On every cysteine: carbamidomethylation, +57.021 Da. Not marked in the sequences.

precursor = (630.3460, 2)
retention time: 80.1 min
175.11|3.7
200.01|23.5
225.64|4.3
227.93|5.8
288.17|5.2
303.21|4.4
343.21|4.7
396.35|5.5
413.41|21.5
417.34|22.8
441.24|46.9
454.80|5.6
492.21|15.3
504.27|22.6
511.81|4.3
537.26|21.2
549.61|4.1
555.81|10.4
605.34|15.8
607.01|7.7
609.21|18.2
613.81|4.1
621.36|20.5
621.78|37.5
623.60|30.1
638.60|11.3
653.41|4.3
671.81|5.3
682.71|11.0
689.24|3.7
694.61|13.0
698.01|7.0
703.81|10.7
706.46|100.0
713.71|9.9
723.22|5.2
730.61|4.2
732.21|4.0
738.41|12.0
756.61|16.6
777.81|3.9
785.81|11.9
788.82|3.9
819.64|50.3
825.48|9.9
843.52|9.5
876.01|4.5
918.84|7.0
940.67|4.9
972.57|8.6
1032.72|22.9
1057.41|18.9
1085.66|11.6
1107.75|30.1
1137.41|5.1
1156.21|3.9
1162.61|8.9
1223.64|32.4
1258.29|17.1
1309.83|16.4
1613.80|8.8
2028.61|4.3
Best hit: NINVITTSEIR [0.99]
Theoretical neutral mass: 1258.6881 Da
Error: -8.5 ppm
Cleavages seen: 9 of 10
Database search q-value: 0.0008
Protein match: 4Fe-4S dicluster domain-containing protein (dnm_036620, A0A975GP77)
Observed mass: 1258.677 Da
Fragment assignments:
175.11|3.7 (y1)
200.01|23.5 (a2)
225.64|4.3 (?)
227.93|5.8 (?)
288.17|5.2 (y2)
303.21|4.4 (y5++)
343.21|4.7 (?)
396.35|5.5 (?)
413.41|21.5 (a4)
417.34|22.8 (y3)
441.24|46.9 (b4)
454.80|5.6 (?)
492.21|15.3 (?)
504.27|22.6 (y4)
511.81|4.3 (?)
537.26|21.2 (b5-NH3)
549.61|4.1 (?)
555.81|10.4 (?)
605.34|15.8 (y5)
607.01|7.7 (?)
609.21|18.2 (?)
613.81|4.1 (?)
621.36|20.5 (?)
621.78|37.5 (precursor-H2O++)
623.60|30.1 (?)
638.60|11.3 (b6-NH3)
653.41|4.3 (?)
671.81|5.3 (?)
682.71|11.0 (?)
689.24|3.7 (y6-NH3)
694.61|13.0 (?)
698.01|7.0 (?)
703.81|10.7 (?)
706.46|100.0 (y6)
713.71|9.9 (?)
723.22|5.2 (?)
730.61|4.2 (?)
732.21|4.0 (?)
738.41|12.0 (b7-H2O)
756.61|16.6 (b7)
777.81|3.9 (?)
785.81|11.9 (?)
788.82|3.9 (?)
819.64|50.3 (y7)
825.48|9.9 (b8-H2O)
843.52|9.5 (b8)
876.01|4.5 (?)
918.84|7.0 (y8)
940.67|4.9 (?)
972.57|8.6 (b9)
1032.72|22.9 (y9)
1057.41|18.9 (?)
1085.66|11.6 (b10)
1107.75|30.1 (?)
1137.41|5.1 (?)
1156.21|3.9 (?)
1162.61|8.9 (?)
1223.64|32.4 (?)
1258.29|17.1 (?)
1309.83|16.4 (?)
1613.80|8.8 (?)
2028.61|4.3 (?)

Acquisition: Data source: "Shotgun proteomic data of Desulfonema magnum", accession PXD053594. Organism of origin: Desulfonema magnum str. Montpellier. Recorded for this sample: material: cells; medium: benzoate; extract: whole-cell lysate, in-solution tryptic digest (shotgun). Protein cleavage by trypsin. MS/MS acquired on Bruker Daltonics amaZon series. Fragment masses are of low resolution, good to about 0.5 m/z.